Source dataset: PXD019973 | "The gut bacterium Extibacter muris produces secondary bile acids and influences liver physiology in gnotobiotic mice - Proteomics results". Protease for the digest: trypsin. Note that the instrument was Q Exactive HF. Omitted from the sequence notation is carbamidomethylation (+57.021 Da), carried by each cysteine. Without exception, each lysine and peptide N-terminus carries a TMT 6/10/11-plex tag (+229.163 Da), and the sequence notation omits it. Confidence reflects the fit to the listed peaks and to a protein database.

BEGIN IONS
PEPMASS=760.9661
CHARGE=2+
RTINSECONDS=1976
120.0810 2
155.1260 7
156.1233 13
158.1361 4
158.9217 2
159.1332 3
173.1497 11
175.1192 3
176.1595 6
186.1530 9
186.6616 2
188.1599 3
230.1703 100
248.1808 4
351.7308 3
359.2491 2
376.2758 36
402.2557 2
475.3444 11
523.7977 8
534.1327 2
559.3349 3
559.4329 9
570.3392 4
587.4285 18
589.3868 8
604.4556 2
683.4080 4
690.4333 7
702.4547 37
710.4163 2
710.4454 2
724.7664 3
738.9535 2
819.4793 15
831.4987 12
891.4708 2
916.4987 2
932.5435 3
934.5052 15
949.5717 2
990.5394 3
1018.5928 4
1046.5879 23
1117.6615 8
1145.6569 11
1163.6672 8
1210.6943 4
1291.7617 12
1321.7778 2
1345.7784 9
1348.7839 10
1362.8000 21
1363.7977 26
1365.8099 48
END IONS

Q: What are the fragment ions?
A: 376.2758 -> y1 +K; 475.3444 -> y2 +V; 589.3868 -> y3 +N; 690.4333 -> y4 +T; 819.4793 -> y5 +E; 934.5052 -> y6 +D; 587.4285 -> b1 +K; 702.4547 -> b2 +D; 831.4987 -> b3 +E; 932.5435 -> b4 +T; 1046.5879 -> b5 +N; 523.7977 -> b5(2+); 1145.6569 -> b6 +V; 359.2491 -> y1-17; 916.4987 -> y6-18; 559.4329 -> a1; 1018.5928 -> a5; 1117.6615 -> a6; 230.1703 -> tag ion

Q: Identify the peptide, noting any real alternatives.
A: KDETNVK
Confidence: 99%

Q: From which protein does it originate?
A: Heterogeneous nuclear ribonucleoproteins C1/C2 (Hnrnpc, Q9Z204), residues 252 to 258.

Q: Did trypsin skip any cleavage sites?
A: Total missed: 1 (after K1).

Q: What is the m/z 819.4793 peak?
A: m/z 819.4793 is due to y5, that is, the last 5 residues (ETNVK), charge 1+.

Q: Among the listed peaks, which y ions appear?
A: y1, y2, y3, y4, y5 and y6.